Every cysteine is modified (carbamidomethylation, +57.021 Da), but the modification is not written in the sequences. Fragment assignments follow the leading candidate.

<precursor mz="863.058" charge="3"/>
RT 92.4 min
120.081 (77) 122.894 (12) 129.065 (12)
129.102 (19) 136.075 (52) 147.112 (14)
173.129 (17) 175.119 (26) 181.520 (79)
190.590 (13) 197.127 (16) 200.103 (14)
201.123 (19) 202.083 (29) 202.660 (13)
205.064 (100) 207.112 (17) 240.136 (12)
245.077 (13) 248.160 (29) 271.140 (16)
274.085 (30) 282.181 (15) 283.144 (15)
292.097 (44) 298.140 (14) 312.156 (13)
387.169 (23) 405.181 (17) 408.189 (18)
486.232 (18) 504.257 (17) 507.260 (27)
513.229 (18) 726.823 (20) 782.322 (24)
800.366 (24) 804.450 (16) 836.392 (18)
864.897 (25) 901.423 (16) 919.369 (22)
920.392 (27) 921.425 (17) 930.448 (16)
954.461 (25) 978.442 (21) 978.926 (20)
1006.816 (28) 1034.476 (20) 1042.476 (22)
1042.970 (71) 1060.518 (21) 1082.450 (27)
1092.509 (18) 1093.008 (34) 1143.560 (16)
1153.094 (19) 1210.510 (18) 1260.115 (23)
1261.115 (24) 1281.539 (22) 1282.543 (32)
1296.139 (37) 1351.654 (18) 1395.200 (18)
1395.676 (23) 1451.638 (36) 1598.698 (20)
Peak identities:
147.112: y1 +K
248.160: y2 +T
408.189: y3 +C
507.260: y4 +V
782.322: y6 +CD
919.369: y7 +H
1082.450: y8 +Y
1210.510: y9 +Q
1281.539: y10 +A
1451.638: y12 +GL
1598.698: y13 +F
1042.476: y18++
205.064: b2 +M[+15.9949]G
292.097: b3 +S
405.181: b4 +L
504.257: b5 +V
129.102: y1-H2O
274.085: b3-H2O
387.169: b4-H2O
486.232: b5-H2O
120.081: Imm-F
136.075: Imm-Y
1282.543: y10 M+1
Ranking:
- M[+15.9949]GSLVEDLGAFGLAQYHCDVCTK (confidence 0.99)
Modified residues: oxidation on M1
Chemical formula: C110H171N29O37S3
Calculated monoisotopic mass: 2586.1553 Da
Intensity explained: 41%
Bonds covered: 15 of 22
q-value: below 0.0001
Protein: ADA2-A transcriptional co-activator SAGA component (TGME49_217050, A0A125YNL9)
Species: Toxoplasma gondii

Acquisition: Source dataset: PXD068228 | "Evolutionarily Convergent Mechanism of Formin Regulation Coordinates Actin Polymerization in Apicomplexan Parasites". Source organism: Toxoplasma gondii ME49. Sample details: strain: ME49; extract: in-gel tryptic digest. The proteins underwent trypsin digestion. Run on Orbitrap Eclipse.